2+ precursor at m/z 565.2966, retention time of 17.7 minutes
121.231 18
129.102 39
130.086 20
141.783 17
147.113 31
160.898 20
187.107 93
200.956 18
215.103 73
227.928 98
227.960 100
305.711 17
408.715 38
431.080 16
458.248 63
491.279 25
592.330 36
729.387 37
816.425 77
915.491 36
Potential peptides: {"DVVSHTVSSAK": "very strong, 99%"}
Modifications: none
Molecular formula: C47H80N14O18
Theoretical neutral mass: 1128.5775 Da
Mass error: +1.0 ppm
Bonds covered: 6 of 10
Precursor neutral mass: 1128.579 Da
Order taken from the database: D1-V2, V7-A10
Peak annotations:
147.113: y(1) +K
491.279: y(5)
592.330: y(6) +T
729.387: y(7) +H
816.425: y(8) +S
408.715: y(8)++
915.491: y(9) +V
458.248: y(9)++
215.103: b(2) +DV
129.102: y(1)-H2O
130.086: y(1)-NH3
187.107: a(2)

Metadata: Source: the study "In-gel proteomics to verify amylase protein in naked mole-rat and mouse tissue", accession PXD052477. The study's record names Mus musculus and Heterocephalus glaber. Experimental condition: extract: in-gel tryptic digest. Enzymatic digestion was performed using trypsin. The instrument in this experiment was Orbitrap Exploris 480; ions were fragmented by HCD.